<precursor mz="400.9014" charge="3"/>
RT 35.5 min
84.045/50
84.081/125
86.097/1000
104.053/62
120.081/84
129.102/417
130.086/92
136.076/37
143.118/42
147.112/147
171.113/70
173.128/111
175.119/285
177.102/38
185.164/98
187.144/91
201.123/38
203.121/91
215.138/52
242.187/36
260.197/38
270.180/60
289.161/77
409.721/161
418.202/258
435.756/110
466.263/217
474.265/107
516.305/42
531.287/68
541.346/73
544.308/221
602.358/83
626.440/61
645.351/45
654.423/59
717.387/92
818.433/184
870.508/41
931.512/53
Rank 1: LGVITDKGIER 99%
PTMs: none; Precursor mass error: -4.2 ppm; Bonds covered: 8 of 10; Taxon: Nasonia vitripennis; Measured neutral mass: 1199.682 Da; Stretches of unproven order: G8-E10
Peak assignments:
- 175.119: y1
- 474.265: y4
- 602.358: y5
- 717.387: y6
- 818.433: y7
- 409.721: y7^2
- 931.512: y8
- 466.263: y8^2
- 544.308: y10^2
- 171.113: b2
- 270.180: b3
- 143.118: a2
- 242.187: a3
- 187.144: IT-CO internal
- 215.138: IT internal
- 84.045: immonium E-H2O
- 84.081: immonium K-NH3
- 86.097: immonium L/I

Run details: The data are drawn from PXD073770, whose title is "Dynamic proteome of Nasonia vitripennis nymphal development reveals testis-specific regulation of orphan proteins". Sample from Nasonia vitripennis. Protein cleavage by trypsin. Analysis was carried out on Q Exactive HF.